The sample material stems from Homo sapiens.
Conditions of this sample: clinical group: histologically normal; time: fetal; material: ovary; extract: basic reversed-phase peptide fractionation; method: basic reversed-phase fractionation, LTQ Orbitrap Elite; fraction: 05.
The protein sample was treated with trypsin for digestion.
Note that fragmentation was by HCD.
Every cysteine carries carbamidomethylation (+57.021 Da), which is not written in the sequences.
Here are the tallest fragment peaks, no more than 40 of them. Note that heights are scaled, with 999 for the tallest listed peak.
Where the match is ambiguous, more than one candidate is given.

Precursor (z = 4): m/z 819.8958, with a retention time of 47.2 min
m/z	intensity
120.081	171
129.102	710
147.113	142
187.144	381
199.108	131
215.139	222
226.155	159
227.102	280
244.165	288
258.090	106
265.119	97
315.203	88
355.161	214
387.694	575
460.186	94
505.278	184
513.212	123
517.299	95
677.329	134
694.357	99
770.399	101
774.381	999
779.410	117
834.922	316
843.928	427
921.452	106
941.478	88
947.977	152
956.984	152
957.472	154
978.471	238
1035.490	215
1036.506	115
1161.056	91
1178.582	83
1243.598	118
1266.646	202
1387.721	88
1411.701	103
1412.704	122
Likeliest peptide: EYKPKPREPFDLGEPEQSNGGFPCTTAPK
Conf.: 90%
Competing matches: none
Chemical formula: C145H218N38O47S
Backbone bonds with an ion: 13 of 28
Source protein: Endophilin-A2 (SH3GL1, Q99961)
Position in protein: 254-282
Protein's organism: Homo sapiens
Precursor neutral mass: 3275.554 Da
Peak assignments:
120.081	171	immonium F
129.102	710	y1-H2O
147.113	142	y1
187.144	381	unassigned
199.108	131	internal EP-CO
215.139	222	unassigned
226.155	159	y2-H2O
227.102	280	internal EP
244.165	288	y2
258.090	106	internal PC
265.119	97	a2
315.203	88	y3
355.161	214	internal PEQ
387.694	575	y7++
460.186	94	internal PCTT
505.278	184	unassigned
513.212	123	unassigned
517.299	95	y5
677.329	134	y6
694.357	99	b11++
770.399	101	b13-H2O++
774.381	999	y7
779.410	117	b13++
834.922	316	b14-H2O++
843.928	427	b14++
921.452	106	y8
941.478	88	unassigned
947.977	152	b16-H2O++
956.984	152	b16++
957.472	154	unassigned
978.471	238	y9
1035.490	215	y10
1036.506	115	unassigned
1161.056	91	unassigned
1178.582	83	unassigned
1243.598	118	b22-NH3++
1266.646	202	unassigned
1387.721	88	unassigned
1411.701	103	unassigned
1412.704	122	unassigned